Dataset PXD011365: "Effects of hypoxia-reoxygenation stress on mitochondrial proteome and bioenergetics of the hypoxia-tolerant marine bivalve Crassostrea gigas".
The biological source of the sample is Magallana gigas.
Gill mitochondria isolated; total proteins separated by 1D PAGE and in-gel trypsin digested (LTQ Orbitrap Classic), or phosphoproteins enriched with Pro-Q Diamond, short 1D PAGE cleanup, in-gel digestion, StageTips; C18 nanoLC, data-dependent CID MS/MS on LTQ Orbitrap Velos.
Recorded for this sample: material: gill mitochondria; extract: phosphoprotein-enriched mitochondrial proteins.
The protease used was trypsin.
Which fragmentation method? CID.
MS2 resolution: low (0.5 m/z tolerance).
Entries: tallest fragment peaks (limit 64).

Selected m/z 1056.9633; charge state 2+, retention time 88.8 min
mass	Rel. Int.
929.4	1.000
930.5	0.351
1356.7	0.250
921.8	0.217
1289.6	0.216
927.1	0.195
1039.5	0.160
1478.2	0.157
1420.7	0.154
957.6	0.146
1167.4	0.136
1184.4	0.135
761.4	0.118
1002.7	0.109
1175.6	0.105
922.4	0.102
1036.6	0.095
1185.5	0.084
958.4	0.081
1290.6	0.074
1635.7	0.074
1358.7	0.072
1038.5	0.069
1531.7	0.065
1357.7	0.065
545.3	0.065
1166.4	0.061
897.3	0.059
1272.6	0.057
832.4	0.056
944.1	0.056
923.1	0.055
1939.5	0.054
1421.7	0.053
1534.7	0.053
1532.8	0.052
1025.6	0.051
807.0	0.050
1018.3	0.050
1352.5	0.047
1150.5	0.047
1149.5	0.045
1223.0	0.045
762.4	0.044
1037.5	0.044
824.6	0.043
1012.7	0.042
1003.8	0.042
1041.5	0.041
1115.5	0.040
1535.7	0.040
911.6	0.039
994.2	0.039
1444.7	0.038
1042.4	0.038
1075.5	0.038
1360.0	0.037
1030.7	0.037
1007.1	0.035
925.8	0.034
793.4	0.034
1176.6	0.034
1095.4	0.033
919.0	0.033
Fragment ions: 545.3: y_4+, 761.4: y_6+, 832.4: y_7+, 929.4: y_8+, 1175.6: y_10+, 1289.6: y_11+, 1420.7: y_12+, 1534.7: y_13+, 1635.7: y_14+, 927.1: y_16++, 1184.4: b_10+, 1352.5: b_12+, 1272.6: y_11-NH3+, 1166.4: b_10-H2O+, 1167.4: b_10-NH3+, 762.4: y_6+ isotope, 930.5: y_8+ isotope, 1176.6: y_10+ isotope, 1185.5: b_10+ isotope, 1290.6: y_11+ isotope, 1535.7: y_13+ isotope
Proposed peptides:
1. FLGC(cam)TNMNDMPASEQIER, very strong
PTMs: carbamidomethylation on C4; Formula: C86H137N25O31S3; Calculated mass: 2111.9074 Da; Mass error: +2.2 ppm; Matched intensity: 52%; Bond coverage: 10 of 17; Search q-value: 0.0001